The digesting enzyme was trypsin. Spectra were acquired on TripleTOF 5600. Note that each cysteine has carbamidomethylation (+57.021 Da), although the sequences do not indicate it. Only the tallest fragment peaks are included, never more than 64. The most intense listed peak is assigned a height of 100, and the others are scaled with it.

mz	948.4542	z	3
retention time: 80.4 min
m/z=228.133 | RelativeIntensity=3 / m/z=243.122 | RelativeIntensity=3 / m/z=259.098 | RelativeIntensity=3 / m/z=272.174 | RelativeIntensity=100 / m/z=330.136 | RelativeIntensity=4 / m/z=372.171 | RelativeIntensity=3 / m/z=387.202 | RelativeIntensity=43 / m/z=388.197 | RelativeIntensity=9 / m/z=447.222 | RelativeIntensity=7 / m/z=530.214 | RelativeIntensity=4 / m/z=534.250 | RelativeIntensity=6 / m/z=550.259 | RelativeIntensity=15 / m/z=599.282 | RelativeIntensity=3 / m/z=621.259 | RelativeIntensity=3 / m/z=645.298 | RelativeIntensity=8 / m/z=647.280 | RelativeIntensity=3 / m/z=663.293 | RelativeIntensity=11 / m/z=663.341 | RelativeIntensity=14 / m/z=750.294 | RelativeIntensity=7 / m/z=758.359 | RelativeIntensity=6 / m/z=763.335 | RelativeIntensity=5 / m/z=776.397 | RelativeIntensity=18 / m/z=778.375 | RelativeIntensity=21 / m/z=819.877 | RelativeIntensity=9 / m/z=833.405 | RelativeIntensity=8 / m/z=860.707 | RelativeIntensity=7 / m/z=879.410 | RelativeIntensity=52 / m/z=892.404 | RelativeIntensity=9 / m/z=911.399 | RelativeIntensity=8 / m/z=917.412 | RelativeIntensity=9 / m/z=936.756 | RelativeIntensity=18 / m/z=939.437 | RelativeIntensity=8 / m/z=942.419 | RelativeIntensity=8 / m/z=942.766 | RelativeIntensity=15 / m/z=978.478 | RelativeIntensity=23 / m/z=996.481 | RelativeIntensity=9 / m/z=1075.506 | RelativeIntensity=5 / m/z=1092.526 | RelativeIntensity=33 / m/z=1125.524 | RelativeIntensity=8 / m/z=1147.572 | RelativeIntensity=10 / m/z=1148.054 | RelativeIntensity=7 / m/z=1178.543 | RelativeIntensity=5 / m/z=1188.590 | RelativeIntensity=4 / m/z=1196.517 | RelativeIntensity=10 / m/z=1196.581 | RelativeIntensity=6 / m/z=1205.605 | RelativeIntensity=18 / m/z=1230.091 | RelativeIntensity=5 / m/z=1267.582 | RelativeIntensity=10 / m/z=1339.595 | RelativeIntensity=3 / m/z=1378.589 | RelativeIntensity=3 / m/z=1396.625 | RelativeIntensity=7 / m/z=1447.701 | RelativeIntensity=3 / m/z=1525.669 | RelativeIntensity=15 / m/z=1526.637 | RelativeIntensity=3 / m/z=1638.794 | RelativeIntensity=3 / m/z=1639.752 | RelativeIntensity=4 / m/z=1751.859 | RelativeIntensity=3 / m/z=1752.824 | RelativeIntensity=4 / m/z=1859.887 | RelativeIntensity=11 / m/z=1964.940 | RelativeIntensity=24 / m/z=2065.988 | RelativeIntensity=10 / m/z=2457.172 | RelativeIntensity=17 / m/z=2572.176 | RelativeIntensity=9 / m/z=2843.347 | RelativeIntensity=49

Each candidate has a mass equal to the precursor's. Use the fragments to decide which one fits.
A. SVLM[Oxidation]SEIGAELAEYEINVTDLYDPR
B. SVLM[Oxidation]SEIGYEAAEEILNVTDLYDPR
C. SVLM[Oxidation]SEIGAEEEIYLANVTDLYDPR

B.

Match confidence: strong, 90%
Fragment assignments: 228.133 internal-LN, 272.174 y2, 387.202 y3, 447.222 b4, 534.250 b5, 550.259 y4, 645.298 b6-18, 663.293 b6, 663.341 y5, 776.397 b7, 778.375 y6, 833.405 b8, 879.410 y7, 942.766 prec-17^3, 978.478 y8, 996.481 b9, 1075.506 y9-17, 1092.526 y9, 1125.524 b10, 1178.543 b11-18, 1188.590 y10-17, 1205.605 y10, 1267.582 b12, 1396.625 b13, 1525.669 b14, 1751.859 b16, 1964.940 b18, 2065.988 b19, 2457.172 b22, 2572.176 b23, 2843.347 prec